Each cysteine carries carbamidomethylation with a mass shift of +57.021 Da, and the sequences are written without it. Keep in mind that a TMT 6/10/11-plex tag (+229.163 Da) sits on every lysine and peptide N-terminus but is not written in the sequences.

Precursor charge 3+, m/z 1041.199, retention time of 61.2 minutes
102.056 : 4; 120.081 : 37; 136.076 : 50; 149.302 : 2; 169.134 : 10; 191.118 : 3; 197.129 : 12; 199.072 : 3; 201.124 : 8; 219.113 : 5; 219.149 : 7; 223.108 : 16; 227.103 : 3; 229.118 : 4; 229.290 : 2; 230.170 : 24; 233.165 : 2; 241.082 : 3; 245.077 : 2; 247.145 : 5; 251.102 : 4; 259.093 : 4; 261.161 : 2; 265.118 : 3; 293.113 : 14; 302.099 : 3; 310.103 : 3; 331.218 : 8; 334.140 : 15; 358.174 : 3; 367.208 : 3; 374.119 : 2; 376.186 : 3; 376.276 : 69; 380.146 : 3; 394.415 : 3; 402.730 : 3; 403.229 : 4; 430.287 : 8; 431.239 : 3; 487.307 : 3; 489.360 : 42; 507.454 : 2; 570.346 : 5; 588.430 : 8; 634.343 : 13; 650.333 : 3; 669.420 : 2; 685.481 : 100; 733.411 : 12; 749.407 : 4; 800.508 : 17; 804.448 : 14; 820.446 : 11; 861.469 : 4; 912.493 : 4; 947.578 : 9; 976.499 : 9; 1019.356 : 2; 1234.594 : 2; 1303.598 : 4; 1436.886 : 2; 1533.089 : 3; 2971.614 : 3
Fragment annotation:
  376.276 y1
  489.360 y2
  588.430 y3
  685.481 y4
  800.508 y5
  947.578 y6
  331.218 b1
  430.287 b2
  487.307 b3
  650.333 b4
  749.407 b5
  820.446 b6
  169.134 int PV-CO
  191.118 int FA-CO
  197.129 int PV
  201.124 int EV-CO
  219.113 int FA
  219.149 int VF-CO
  223.108 int SY-CO
  229.118 int EV
  233.165 int LF-CO
  241.082 int EE-H2O
  245.077 int DE
  247.145 int VF
  251.102 int SY
  259.093 int EE
  261.161 int LF
  265.118 int YE-CO
  293.113 int YE
  302.099 int GDE
  334.140 int M[Dioxidation]VA
  358.174 int EVF-H2O
  374.119 int DEE
  376.186 int EVF
  380.146 int ESY
  102.056 imm. E
  120.081 imm. F
  136.076 imm. Y
  230.170 intact tag
Sequence: TVGM[Dioxidation]VAGDEESYEVFADLFDPVIK
P(correct): 90%
Calculated monoisotopic mass: 3120.5619 Da; Species: Mus musculus; Neutral mass: 3120.575 Da

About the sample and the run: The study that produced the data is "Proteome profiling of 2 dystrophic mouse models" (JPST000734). The sample was obtained from Mus musculus. Sample conditions: strain: C57BL/6 background; material: tibialis anterior muscle; health: mixed: healthy and Duchenne muscular dystrophy models; multiplexed genotypes: wild type, mdx, mdx52 (3 mice each); fraction: IEF fraction 05. Peptides were generated by digestion with trypsin. Note that the data were acquired on Q Exactive with HCD fragmentation.